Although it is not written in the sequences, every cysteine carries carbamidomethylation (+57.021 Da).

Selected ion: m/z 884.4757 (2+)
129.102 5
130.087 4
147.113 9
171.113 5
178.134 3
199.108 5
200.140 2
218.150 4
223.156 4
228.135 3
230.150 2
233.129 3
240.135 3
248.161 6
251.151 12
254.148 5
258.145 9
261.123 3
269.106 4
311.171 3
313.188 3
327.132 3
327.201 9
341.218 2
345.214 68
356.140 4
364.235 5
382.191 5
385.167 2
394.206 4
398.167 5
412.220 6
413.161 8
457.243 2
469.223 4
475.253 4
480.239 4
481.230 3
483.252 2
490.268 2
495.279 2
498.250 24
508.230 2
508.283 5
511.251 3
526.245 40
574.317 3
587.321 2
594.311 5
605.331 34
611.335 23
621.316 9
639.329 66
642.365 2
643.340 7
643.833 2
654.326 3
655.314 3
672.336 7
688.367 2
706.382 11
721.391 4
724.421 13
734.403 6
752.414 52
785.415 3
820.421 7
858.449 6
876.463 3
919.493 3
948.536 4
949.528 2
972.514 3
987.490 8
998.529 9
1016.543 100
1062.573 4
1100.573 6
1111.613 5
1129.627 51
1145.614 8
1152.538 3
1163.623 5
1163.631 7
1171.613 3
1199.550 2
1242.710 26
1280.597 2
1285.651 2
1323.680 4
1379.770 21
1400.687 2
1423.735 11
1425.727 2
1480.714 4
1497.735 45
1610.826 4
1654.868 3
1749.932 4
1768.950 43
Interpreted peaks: 147.113 [y1 +K], 248.161 [y2 +T], 345.214 [y3 +P], 508.283 [y4 +Y], 605.331 [y5 +P], 706.382 [y6 +T], 820.421 [y7 +N], 919.493 [y8 +V], 1016.543 [y9 +P], 1129.627 [y10 +L], 1242.710 [y11 +L], 1379.770 [y12 +H], 1654.868 [y15 +GSM], 171.113 [b2 +IG], 258.145 [b3 +S], 526.245 [b5 +MH], 639.329 [b6 +L], 752.414 [b7 +L], 948.536 [b9 +PV], 1062.573 [b10 +N], 1163.623 [b11 +T], 1423.735 [b13 +PY], 129.102 [y1-H2O], 130.087 [y1-NH3], 327.201 [y3-H2O], 490.268 [y4-H2O], 587.321 [y5-H2O], 688.367 [y6-H2O], 998.529 [y9-H2O], 1111.613 [y10-H2O], 240.135 [b3-H2O], 508.230 [b5-H2O], 621.316 [b6-H2O], 734.403 [b7-H2O], 1145.614 [b11-H2O], 230.150 [a3], 498.250 [a5], 611.335 [a6], 724.421 [a7], 199.108 [TP internal], 223.156 [HL-CO internal], 233.129 [PY-CO internal], 251.151 [HL internal], 261.123 [PY internal], 269.106 [MH internal], 311.171 [PVN internal], 356.140 [SMH internal], 364.235 [HLL internal], 382.191 [MHL internal], 412.220 [PVNT internal], 413.161 [GSMH internal], 469.223 [SMHL internal], 495.279 [MHLL internal], 672.336 [PVNTPY internal]
Putative IDs: {"IGSMHLLPVNTPYPTK": 0.99}
Monoisotopic mass: 1766.9389 Da; Share of listed intensity explained: 76%; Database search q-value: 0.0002; Protein match: Biotin carboxylase (SMACR_09567, A0A8S8ZG96); Taxon: Sordaria macrospora

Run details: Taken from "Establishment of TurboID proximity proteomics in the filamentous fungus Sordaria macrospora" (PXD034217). The sample under study is from Sordaria macrospora. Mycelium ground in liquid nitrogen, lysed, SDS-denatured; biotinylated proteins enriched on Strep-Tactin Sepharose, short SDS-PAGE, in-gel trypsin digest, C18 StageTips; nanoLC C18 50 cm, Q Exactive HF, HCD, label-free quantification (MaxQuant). Proteolytic enzyme: trypsin. The instrument used was Q Exactive HF. Multiply charged fragments may be listed at their singly charged m/z, since the data were charge-deconvoluted.